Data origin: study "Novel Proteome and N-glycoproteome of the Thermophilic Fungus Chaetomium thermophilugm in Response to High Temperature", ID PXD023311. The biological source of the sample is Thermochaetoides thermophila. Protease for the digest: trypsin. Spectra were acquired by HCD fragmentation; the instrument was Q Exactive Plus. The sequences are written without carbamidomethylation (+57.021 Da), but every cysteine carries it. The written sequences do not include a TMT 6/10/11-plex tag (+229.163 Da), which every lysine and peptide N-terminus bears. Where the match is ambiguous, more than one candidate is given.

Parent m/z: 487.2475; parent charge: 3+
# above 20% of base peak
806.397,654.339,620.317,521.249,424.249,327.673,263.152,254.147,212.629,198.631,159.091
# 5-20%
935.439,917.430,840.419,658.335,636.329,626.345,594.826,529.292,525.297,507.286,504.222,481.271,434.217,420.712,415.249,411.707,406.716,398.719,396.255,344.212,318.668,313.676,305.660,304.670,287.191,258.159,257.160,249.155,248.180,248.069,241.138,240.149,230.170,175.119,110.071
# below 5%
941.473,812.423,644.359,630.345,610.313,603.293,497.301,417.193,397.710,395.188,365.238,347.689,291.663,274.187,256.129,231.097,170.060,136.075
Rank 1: GHTEWVSCVR, confident, 99%
Mods: only the fixed ones
Calculated monoisotopic mass: 1458.7241 Da
Mass error: -2.3 ppm
Matched intensity: 76%
Species: Chaetomium thermophilum
Neutral mass: 1458.721 Da
What each peak is: 521.25 -> y4; 620.32 -> y5; 806.40 -> y6; 654.34 -> b4; 159.09 -> immonium W; 424.25 -> b2; 254.15 -> b3-H2O++; 327.67 -> b4++; 212.63 -> b2++; 263.15 -> b3++; 175.12 -> y1; 318.67 -> b4-H2O++; 396.26 -> a2; 935.44 -> y7; 525.30 -> b3; 287.19 -> b1; 420.71 -> b5++; 626.35 -> a4; 636.33 -> b4-H2O; 434.22 -> y3; 257.16 -> y2-NH3; 507.29 -> b3-H2O; 110.07 -> immonium H; 248.07 -> int. SC; 504.22 -> y4-NH3; 917.43 -> y7-H2O; 411.71 -> b5-H2O++; 840.42 -> b5; 230.17 -> whole tag; 274.19 -> y2; 417.19 -> y3-NH3; 395.19 -> y6-NH3++; 812.42 -> a5; 231.10 -> int. TE; 497.30 -> a3; 603.29 -> y5-NH3